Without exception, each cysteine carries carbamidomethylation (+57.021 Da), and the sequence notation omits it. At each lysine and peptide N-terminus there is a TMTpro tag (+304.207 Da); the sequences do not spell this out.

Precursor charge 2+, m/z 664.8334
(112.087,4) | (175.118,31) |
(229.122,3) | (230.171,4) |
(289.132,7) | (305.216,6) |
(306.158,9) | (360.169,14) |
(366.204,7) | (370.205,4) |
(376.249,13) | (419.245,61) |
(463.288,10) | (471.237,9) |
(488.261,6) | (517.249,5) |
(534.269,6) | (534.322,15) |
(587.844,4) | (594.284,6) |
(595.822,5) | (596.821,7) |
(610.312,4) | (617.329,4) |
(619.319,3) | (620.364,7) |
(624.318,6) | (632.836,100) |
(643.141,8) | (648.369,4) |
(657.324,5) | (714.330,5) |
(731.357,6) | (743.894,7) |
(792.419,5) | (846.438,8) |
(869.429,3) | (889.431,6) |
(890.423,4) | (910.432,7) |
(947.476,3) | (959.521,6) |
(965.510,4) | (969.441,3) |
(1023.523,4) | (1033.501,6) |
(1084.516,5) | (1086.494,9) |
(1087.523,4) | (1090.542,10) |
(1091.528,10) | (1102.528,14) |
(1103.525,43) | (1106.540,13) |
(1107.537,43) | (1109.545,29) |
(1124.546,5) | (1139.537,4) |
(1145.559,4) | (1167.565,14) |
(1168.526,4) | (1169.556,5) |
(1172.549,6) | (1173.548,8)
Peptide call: ASANM[Oxidation]DLMR
Certainty: secure
Monoisotopic mass: 1327.6549 Da
Backbone bonds with an ion: 8 of 8
Organism: Homo sapiens
Residues whose order the peaks leave open: none
Ions assigned: 175.12 y1 | 306.16 y2 | 419.25 y3 | 534.27 y4 | 376.25 b1 | 463.29 b2 | 534.32 b3 | 648.37 b4 | 910.43 b6 | 1023.52 b7 | 289.13 y2-NH3 | 517.25 y4-NH3 | 731.36 y6-CH4SO | 959.52 b7-CH4SO | 632.84 parent-CH4SO²⁺ | 112.09 Imm-R-NH3 | 305.22 tag ion

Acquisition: The sample comes from Homo sapiens. The peptides result from digestion with trypsin. Data were collected with HCD fragmentation on Orbitrap Astral.